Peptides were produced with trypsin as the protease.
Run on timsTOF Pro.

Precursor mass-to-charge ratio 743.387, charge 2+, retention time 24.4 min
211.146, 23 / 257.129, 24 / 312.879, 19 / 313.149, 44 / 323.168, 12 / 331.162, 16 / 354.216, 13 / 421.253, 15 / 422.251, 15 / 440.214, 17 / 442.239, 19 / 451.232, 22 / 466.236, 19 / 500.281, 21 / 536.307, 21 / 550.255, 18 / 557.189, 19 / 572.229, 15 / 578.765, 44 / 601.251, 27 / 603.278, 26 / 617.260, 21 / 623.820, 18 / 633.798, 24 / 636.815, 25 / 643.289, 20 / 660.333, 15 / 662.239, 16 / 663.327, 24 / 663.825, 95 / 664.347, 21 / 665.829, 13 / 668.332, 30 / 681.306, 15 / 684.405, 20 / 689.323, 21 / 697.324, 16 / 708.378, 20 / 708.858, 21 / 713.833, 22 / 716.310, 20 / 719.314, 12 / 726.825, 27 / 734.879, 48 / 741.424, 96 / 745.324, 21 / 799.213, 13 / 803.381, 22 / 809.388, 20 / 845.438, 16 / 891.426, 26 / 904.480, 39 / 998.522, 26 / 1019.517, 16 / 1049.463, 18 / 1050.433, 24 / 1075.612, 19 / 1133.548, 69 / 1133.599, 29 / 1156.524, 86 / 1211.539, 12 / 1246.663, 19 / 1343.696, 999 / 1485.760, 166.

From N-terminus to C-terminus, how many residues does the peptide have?
Length: 14 residues.

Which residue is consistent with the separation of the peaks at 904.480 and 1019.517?
They sit 115.037 apart, and that matches aspartate (D) (residue mass 115.027).

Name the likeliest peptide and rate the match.
AAPINDYGAIQQPK
Posterior probability: 0.99
Other possibilities: -

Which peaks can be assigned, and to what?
{"y4": 500.281, "y6": 684.405, "y7": 741.424, "y8": 904.480, "y9": 1019.517, "y10": 1133.548, "y11": 1246.663, "y11^2+": 623.820, "y12": 1343.696, "y3-H2O": 354.216, "y12-NH3^2+": 663.825, "parent-NH3^2+": 734.879, "parent": 1485.760, "int. PIND": 440.214, "int. PINDY": 603.278}